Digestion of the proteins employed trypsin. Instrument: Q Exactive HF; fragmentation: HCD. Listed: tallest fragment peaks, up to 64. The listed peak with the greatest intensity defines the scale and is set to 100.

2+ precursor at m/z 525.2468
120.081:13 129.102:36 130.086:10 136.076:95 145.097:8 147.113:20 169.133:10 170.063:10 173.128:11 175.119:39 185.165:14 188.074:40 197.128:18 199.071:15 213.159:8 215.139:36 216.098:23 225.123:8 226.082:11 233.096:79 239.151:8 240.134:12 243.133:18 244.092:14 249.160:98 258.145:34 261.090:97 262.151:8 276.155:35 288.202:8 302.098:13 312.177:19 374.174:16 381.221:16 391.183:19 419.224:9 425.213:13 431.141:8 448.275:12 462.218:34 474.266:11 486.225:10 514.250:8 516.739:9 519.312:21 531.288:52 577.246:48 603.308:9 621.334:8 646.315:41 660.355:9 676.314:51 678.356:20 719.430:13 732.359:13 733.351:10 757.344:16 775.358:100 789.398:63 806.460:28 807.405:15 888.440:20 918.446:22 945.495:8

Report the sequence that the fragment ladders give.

The precursor ion at m/z 525.2468 carries charge 2+, so its neutral mass is 1048.479 Da.

y series, C-terminal end first, starting from the mass of water plus a proton (19.018):
y1 147.113: +128.095 = K
y2 276.155: +129.042 = E
y3 391.183: +115.028 = D
y4 462.218: +71.035 = A
y5 577.246: +115.028 = D
y6 676.314: +99.068 = V
y7 789.398: +113.084 = L/I
y8 918.446: +129.048 = E
Step from the last y ion to MH+: 131.04 = M

b ladder as read from the N-terminus, with a proton (1.007) as the base:
b2 261.090: +260.083 = maybe E + M; order not shown
b3 374.174: +113.084 = L/I

Answer: the peptide is MEIVDADEK, with calculated mass 1048.475 Da. These steps cannot tell L from I.

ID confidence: very strong
Identified fragments: 261.090 b_2; 233.096 a_2; 789.398 y_7; 676.314 y_6; 577.246 y_5; 129.102 y_1-H2O; 276.155 y_2; 258.145 y_2-H2O; 462.218 y_4; 918.446 y_8; 147.113 y_1; 391.183 y_3; 374.174 b_3; 302.098 int. DAD; 130.086 y_1-NH3; 431.141 int. DADE